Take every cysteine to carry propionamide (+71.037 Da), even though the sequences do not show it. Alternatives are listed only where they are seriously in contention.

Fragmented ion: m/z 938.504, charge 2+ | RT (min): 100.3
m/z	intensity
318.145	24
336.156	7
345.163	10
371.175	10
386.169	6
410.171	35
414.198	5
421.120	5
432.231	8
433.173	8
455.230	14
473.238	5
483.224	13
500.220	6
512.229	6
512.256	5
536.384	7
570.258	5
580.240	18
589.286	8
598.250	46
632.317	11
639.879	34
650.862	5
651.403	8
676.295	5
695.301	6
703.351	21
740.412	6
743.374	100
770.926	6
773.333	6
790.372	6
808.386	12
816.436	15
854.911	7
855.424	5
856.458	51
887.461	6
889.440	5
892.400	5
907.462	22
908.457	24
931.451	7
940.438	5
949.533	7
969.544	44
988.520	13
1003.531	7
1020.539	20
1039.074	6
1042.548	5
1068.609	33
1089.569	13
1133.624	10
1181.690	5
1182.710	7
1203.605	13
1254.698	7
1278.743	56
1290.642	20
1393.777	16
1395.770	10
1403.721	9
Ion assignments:
m/z 743.374: y6
m/z 856.458: y7 +L
m/z 969.544: y8 +L
m/z 1068.609: y9 +V
m/z 1181.690: y10 +I
m/z 1278.743: y11 +P
m/z 639.879: y11++
m/z 1393.777: y12 +D
m/z 770.926: y13++ +F
m/z 336.156: b3 +STF
m/z 483.224: b4 +F
m/z 598.250: b5 +D
m/z 695.301: b6 +P
m/z 808.386: b7 +I
m/z 907.462: b8 +V
m/z 1020.539: b9 +L
m/z 1133.624: b10 +L
m/z 318.145: b3-H2O
m/z 580.240: b5-H2O
m/z 790.372: b7-H2O
m/z 889.440: b8-H2O
m/z 455.230: a4
m/z 570.258: a5
m/z 410.171: internal FFD
m/z 473.238: internal FDPI
m/z 500.220: internal LPCD
m/z 536.384: internal PIVLL
m/z 908.457: b8 iso1
Candidate: STFFDPIVLLPCDLPK (99%)
PTMs: only the fixed ones; Molecular formula: C89H138N18O24S; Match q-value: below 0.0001; Protein: Lysophospholipid acyltransferase LPCAT4 (LPCAT4, Q643R3); Species: Homo sapiens; Measured neutral mass: 1874.993 Da

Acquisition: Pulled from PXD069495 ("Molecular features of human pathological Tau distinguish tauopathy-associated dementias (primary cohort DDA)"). In terms of species, the sample is from Homo sapiens. Digestion protease: trypsin. What were the spectra measured on? timsTOF Pro.